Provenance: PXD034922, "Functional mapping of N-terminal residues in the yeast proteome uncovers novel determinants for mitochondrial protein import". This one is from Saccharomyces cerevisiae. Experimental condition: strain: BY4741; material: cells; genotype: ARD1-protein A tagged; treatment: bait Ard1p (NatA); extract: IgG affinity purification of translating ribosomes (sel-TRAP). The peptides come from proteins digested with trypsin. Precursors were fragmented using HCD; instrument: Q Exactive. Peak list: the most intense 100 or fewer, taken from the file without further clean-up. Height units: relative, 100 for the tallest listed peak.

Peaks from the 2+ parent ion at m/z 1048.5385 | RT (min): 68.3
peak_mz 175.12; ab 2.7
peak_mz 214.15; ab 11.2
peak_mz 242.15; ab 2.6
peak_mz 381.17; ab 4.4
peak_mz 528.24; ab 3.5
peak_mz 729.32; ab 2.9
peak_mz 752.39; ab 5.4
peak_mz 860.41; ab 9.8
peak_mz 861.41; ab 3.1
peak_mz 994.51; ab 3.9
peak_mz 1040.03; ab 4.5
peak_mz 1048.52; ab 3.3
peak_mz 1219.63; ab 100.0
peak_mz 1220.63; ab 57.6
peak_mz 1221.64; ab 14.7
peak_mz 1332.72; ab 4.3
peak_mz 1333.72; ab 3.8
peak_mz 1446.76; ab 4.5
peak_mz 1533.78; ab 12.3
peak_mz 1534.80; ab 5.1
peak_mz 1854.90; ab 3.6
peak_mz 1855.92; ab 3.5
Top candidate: QLSSFSNIPQLETSLFER (fairly high)
PTMs: none
Elemental formula: C93H146N24O31
Monoisotopic mass: 2095.0586 Da
Mass error: +1.8 ppm
Bond coverage: 8 of 17
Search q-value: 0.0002
Protein: Putative ATP-dependent RNA helicase ECM32 (ECM32, P32644)
Residues: 850-867
Measured neutral mass: 2095.062 Da
Ion assignments: {"175.12": "y1", "214.15": "a2", "242.15": "b2", "752.39": "y6", "860.41": "b8-NH3", "861.41": "b8-NH3 isotope", "994.51": "y8", "1040.03": "precursor-NH3(2+)", "1219.63": "y10", "1220.63": "y10 isotope", "1221.64": "y10 2nd isotope", "1332.72": "y11", "1333.72": "y11 isotope", "1446.76": "y12", "1533.78": "y13", "1854.90": "y16", "1855.92": "y16 isotope"}